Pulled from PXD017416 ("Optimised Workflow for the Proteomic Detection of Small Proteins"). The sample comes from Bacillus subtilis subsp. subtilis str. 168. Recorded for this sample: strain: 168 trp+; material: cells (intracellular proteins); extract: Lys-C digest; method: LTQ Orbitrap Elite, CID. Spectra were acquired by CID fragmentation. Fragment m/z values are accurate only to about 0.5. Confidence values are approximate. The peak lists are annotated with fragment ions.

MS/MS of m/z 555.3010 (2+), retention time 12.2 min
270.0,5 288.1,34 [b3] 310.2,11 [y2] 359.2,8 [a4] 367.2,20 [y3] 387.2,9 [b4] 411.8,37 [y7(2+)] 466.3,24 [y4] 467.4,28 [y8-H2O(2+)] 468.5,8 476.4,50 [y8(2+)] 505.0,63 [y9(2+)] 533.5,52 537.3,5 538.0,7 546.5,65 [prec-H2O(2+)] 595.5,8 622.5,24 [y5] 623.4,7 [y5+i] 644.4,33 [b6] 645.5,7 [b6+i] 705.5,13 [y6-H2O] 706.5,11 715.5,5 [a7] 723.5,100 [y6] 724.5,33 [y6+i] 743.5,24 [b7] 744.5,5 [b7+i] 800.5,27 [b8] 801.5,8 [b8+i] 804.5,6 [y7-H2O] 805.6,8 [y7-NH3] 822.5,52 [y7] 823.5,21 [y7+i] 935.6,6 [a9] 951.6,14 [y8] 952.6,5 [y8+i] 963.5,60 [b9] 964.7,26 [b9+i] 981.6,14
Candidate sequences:
* TGEVTRVGYK - 0.99
PTMs: none; Calculated mass: 1108.5877 Da; Cleavages seen: 9 of 9; From protein: Large ribosomal subunit protein uL24 (rplX, P0CI78); Location: 75-84; Protein's organism: Bacillus subtilis; Order not fixed by the main ion series: none